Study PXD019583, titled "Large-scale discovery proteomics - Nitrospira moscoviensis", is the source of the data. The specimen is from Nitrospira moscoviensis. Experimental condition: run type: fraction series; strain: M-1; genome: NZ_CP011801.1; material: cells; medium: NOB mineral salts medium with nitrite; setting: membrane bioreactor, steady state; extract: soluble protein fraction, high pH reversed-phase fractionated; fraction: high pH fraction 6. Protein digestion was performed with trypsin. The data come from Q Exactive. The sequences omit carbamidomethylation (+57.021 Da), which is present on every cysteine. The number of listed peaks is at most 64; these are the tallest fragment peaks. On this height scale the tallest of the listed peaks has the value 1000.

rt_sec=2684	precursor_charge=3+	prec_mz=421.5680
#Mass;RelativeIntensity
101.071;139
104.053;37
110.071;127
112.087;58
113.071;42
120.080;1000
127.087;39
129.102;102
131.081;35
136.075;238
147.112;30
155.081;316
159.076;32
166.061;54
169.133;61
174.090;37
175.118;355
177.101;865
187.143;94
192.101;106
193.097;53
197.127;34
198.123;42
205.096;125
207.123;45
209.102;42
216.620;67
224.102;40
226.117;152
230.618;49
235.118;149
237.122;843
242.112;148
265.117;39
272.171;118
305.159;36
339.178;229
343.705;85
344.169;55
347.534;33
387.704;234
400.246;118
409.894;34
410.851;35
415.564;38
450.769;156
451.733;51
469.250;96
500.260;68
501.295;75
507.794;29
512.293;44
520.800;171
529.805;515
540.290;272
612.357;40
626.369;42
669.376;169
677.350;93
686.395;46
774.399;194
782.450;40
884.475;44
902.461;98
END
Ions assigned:
mz,ion
120.080,Imm-F
177.101,a2
529.805,y10(2+)
175.118,y1
520.800,y10-18(2+)
669.376,y6-17
450.769,y8(2+)
205.096,b2
400.246,y7(2+)
343.705,y6(2+)
501.295,y9(2+)
112.087,Imm-R-17
686.395,y6
612.357,y5-17
415.564,precursor-18(3+)
131.081,int GT-28
159.076,int GT
Top candidate: GFGTTIGNALRR
Assignment confidence: 99%
PTMs: none | Monoisotopic mass: 1261.6891 Da | Mass error: -5.5 ppm | Matched intensity: 44% | Cleavages seen: 6 of 11 | Species: Nitrospira moscoviensis | Neutral mass: 1261.682 Da | Order not fixed by the main ion series: G1-F2, G7-R11
Probable co-eluting peptide: TYPGAPHAFFR [z=3] - b2 265.117, y3 469.250, y4 540.290, y5 677.350, y6 774.399, y8 902.461